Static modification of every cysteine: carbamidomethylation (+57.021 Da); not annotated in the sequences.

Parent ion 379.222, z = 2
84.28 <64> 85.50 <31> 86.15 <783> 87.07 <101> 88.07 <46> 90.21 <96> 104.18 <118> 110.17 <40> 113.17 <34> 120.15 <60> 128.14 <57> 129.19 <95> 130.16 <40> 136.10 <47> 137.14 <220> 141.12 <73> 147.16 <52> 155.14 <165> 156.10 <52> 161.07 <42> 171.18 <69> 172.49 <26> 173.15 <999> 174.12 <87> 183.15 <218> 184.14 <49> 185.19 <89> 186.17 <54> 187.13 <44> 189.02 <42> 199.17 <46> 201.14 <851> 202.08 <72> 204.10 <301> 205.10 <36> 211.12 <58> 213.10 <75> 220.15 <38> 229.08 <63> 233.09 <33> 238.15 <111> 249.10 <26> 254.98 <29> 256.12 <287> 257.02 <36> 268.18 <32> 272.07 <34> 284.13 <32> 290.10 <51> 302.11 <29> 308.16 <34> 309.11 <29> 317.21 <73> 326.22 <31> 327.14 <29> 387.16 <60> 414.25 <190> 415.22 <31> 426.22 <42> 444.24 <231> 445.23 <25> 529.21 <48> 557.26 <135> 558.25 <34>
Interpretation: SLIGMTK(+8)
Estimated probability: 0.99
Calculated monoisotopic mass: 756.4295 Da; Bond coverage: 5 of 6; Protein: Sorting nexin-1 (SNX1, Q13596); Residues: 215-221; Residues the ladder does not order: S1-L2
Fragment annotation:
84.28 <64>[?] 85.50 <31>[?] 86.15 <783>[imm. L/I] 87.07 <101>[?] 88.07 <46>[?] 90.21 <96>[?] 104.18 <118>[imm. M] 110.17 <40>[?] 113.17 <34>[?] 120.15 <60>[?] 128.14 <57>[?] 129.19 <95>[?] 130.16 <40>[?] 136.10 <47>[?] 137.14 <220>[y(1)-H2O] 141.12 <73>[?] 147.16 <52>[?] 155.14 <165>[y(1)] 156.10 <52>[?] 161.07 <42>[?] 171.18 <69>[?] 172.49 <26>[?] 173.15 <999>[a(2)] 174.12 <87>[?] 183.15 <218>[b(2)-H2O] 184.14 <49>[?] 185.19 <89>[?] 186.17 <54>[?] 187.13 <44>[?] 189.02 <42>[?] 199.17 <46>[?] 201.14 <851>[b(2)] 202.08 <72>[?] 204.10 <301>[?] 205.10 <36>[?] 211.12 <58>[?] 213.10 <75>[?] 220.15 <38>[?] 229.08 <63>[?] 233.09 <33>[?] 238.15 <111>[y(2)-H2O] 249.10 <26>[?] 254.98 <29>[?] 256.12 <287>[y(2)] 257.02 <36>[?] 268.18 <32>[?] 272.07 <34>[?] 284.13 <32>[?] 290.10 <51>[?] 302.11 <29>[?] 308.16 <34>[?] 309.11 <29>[?] 317.21 <73>[?] 326.22 <31>[?] 327.14 <29>[?] 387.16 <60>[y(3)] 414.25 <190>[?] 415.22 <31>[?] 426.22 <42>[y(4)-H2O] 444.24 <231>[y(4)] 445.23 <25>[y(4) iso1] 529.21 <48>[?] 557.26 <135>[y(5)] 558.25 <34>[y(5) iso1]

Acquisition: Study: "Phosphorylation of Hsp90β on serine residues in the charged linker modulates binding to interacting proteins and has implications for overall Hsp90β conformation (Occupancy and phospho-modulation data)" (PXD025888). Species: Homo sapiens. The instrument was Orbitrap Fusion. Fragment tolerance: 0.5 m/z.